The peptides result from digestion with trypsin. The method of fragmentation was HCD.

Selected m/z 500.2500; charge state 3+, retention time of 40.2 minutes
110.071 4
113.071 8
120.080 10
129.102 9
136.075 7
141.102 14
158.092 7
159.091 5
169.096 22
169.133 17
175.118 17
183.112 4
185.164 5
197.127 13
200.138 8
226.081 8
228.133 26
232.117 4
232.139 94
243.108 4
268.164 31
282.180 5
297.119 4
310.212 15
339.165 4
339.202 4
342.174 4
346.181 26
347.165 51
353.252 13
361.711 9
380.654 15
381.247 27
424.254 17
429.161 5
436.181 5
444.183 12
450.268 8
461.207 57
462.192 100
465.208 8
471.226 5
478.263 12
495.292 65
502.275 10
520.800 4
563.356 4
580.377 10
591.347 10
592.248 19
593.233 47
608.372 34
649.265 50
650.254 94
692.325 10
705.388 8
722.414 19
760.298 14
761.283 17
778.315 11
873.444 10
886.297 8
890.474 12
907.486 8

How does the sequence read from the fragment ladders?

Converting the precursor at m/z 500.2500 (3+) to neutral mass gives 1497.728 Da.

Stepping through the y ions from the C-terminus, beginning from water plus a proton (19.018):
y1 175.118: +156.100 = R
y2 232.139: +57.021 = G
y3 346.181: +114.042 = N
y4 461.207: +115.026 = D
y5 592.248: +131.041 = M
y6 649.265: +57.017 = G
Remaining mass between the last y ion and MH+: 849.47 = a gap, left open

The b ions, taken from the N-terminus, build up from a proton (1.007):
b2 169.096: +168.089 = maybe A + P; order not shown
b3 268.164: +99.068 = V
b4 381.247: +113.083 = L/I
b5 495.292: +114.045 = N
b6 608.372: +113.080 = L/I
b7 722.414: +114.042 = N
b9 907.486: +185.072 = maybe A + N, or G + Q; order not shown

b 722.414 plus y 649.265 differs from the neutral mass plus two protons by 128.06 = Q

So far the sequence reads [168.089]VLNLNQGMDNGR, with masses in place of the unread parts. Mass does not tell L from I, so L stands for either.

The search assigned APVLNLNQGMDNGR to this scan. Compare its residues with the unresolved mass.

Gap 168.089 -> AP (168.090)
Total: 1497.736 Da calculated, 1497.728 Da from the precursor.

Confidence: almost certain, 99%
Ion assignments:
- a2, 141.10
- y1-NH3, 158.09
- b2, 169.10
- int PV-CO, 169.13
- y1, 175.12
- int PV, 197.13
- int LN-CO, 200.14
- int LN, 228.13
- y2, 232.14
- int NQ, 243.11
- b3, 268.16
- int PVL, 310.21
- int NLN, 342.17
- y3, 346.18
- a4, 353.25
- y7-NH3++, 380.65
- b4, 381.25
- int PVLN, 424.25
- y4-NH3, 444.18
- y4, 461.21
- b5-NH3, 478.26
- b5, 495.29
- a6, 580.38
- b6-NH3, 591.35
- y5, 592.25
- b6, 608.37
- y6, 649.27
- b7-NH3, 705.39
- b7, 722.41
- y7-NH3, 760.30
- b9-NH3, 890.47
- b9, 907.49